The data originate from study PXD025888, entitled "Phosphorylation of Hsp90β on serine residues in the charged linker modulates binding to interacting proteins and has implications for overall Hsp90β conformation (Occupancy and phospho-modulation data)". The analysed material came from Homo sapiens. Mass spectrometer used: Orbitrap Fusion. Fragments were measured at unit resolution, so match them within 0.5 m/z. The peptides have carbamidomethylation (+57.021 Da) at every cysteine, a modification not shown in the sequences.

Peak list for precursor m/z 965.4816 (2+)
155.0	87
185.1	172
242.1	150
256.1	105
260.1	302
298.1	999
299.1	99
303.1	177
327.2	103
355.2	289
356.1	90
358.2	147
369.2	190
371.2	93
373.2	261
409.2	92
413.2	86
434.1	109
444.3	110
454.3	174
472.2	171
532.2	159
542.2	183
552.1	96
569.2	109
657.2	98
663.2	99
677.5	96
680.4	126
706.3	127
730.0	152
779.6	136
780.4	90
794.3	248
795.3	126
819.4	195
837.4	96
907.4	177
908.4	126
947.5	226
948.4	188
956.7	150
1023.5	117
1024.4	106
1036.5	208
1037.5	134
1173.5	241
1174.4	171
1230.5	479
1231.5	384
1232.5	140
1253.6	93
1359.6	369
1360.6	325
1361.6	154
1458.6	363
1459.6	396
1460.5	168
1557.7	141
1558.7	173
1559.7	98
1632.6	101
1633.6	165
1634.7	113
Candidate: TGTIVVEGHELHDEDIR[Label:13C(6)15N(4)] (0.99)
Mods: a heavy SILAC label on R17
Precursor error: +1.0 ppm
Bond coverage: 14 of 16
Protein: Isoleucine--tRNA ligase, cytoplasmic (IARS1, P41252)
Location: 930-946
Residues whose order the peaks leave open: T1-T3
Labelled peaks:
y1	185.1
y2	298.1
y3	413.2
y4	542.2
y5	657.2
y6	794.3
y7	907.4
y8	1036.5
y9	1173.5
y10	1230.5
y11	1359.6
y11²⁺	680.4
y12	1458.6
y12²⁺	730.0
y13	1557.7
y13²⁺	779.6
b3	260.1
b4	373.2
b5	472.2
b10	1023.5
b15	1632.6
b3-H2O	242.1
b4-H2O	355.2
b5-H2O	454.3
a5	444.3
precursor-H2O²⁺	956.7
b4-H2O M+1	356.1
y6 M+1	795.3
y7 M+1	908.4
y8 M+1	1037.5
y9 M+1	1174.4
y10 M+1	1231.5
y11 M+1	1360.6
y12 M+1	1459.6